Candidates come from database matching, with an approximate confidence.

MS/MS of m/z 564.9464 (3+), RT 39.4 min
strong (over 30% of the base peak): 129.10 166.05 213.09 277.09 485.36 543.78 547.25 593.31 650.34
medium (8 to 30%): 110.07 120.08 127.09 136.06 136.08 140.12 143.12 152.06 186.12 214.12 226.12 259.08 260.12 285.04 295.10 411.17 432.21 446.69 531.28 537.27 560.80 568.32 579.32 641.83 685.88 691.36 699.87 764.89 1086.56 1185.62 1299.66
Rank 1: KDLRNVSTGDVNVEM[Oxidation]
Est. probability: 0.90
Elemental formula: C68H117N21O27S
Calculated mass: 1691.8148 Da
Share of listed intensity explained: 51%
Bonds covered: 5 of 14
Species: Homo sapiens
Order taken from the database: K1-D10
Assignments:
650.34 → b12++
166.05 → y1
543.78 → b10++
277.09 → y2-H2O
593.31 → b11++
1086.56 → b10
699.87 → b13++
295.10 → y2
641.83 → b12-NH3++
226.12 → b2-H2O
1299.66 → b12
1185.62 → b11
691.36 → b13-NH3++
186.12 → internal NV-CO
214.12 → internal NV

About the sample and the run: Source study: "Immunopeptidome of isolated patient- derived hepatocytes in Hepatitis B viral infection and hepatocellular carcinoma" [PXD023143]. The origin of the sample is Homo sapiens. Experimental condition: extract: HLA-I bound peptides (immunoprecipitation). No protease digestion was performed before the peptides were measured. Acquired on Orbitrap Fusion Lumos with HCD.